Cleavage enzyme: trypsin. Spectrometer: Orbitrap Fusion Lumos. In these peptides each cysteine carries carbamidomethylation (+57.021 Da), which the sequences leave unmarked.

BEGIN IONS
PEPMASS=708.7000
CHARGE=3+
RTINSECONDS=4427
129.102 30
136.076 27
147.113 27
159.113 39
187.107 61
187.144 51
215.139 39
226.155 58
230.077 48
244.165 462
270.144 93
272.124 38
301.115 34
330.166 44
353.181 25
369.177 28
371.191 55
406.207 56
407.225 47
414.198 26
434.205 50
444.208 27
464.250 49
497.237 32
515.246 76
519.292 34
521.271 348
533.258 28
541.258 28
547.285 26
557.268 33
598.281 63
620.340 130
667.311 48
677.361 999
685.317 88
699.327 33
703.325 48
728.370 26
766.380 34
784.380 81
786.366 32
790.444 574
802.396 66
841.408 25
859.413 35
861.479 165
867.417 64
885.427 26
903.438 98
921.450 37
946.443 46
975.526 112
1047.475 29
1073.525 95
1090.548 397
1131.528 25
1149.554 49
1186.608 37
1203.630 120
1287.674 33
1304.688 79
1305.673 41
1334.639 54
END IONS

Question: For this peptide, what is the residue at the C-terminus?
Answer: Residue: lysine (K).

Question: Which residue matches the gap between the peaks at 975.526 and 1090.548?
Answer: The peaks are 115.022 apart, matching aspartate (D) with residue mass 115.027.

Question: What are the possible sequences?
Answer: VSTTSTGSVTLDNALGVGGYPK, probability 98%

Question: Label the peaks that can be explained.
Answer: 129.102 = y1-H2O, 136.076 = imm. Y, 147.113 = y1, 159.113 = a2, 187.107 = b2, 187.144 = internal TL-CO, 215.139 = internal TL, 226.155 = y2-H2O, 230.077 = internal DN, 244.165 = y2, 270.144 = b3-H2O, 301.115 = internal DNA, 330.166 = internal TLD, 371.191 = b4-H2O, 407.225 = y3, 414.198 = internal LDNA, 444.208 = internal TLDN, 464.250 = y4, 521.271 = y5, 620.340 = y6, 677.361 = y7, 703.325 = b8-H2O, 790.444 = y8, 802.396 = b9-H2O, 861.479 = y9, 903.438 = b10-H2O, 921.450 = b10, 975.526 = y10, 1073.525 = y11-NH3, 1090.548 = y11, 1149.554 = b12, 1186.608 = y12-NH3, 1203.630 = y12, 1304.688 = y13, 1334.639 = b14

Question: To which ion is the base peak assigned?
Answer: The ion at m/z 677.361 is y7, corresponding to the last 7 residues (GVGGYPK), charge 1+.

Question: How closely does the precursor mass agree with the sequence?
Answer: Calculation gives m/z 708.6988, hence an error of +1.7 ppm.

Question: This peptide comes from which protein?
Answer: Protein RecA (recA, P68845), residues 36 to 57; the same sequence is also encoded elsewhere (other genes: 1).